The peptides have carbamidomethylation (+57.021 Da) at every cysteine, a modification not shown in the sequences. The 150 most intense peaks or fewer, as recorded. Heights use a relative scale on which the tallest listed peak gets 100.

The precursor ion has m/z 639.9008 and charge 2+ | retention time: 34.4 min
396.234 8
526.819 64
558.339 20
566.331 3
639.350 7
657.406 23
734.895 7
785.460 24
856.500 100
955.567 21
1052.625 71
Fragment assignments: 558.339 is y5, 657.406 is y6 +V, 785.460 is y7 +Q, 856.500 is y8 +A, 955.567 is y9 +V, 1052.625 is y10 +P, 526.819 is y10²⁺, 566.331 is internal PVAQVA
Possible identities:
1) LIPVAQVANVVR, confident, 99%
Share of listed intensity explained: 94%
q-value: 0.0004
Measured neutral mass: 1277.787 Da
Stretches of unproven order: A8-R12

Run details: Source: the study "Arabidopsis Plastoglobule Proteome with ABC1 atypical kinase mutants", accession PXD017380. Source species: Arabidopsis thaliana. Recorded for this sample: strain: Col-0; time: 2.5 weeks growth; medium: soil, 16 hour photoperiod. Proteolysis: trypsin. For these measurements the instrument was Q Exactive.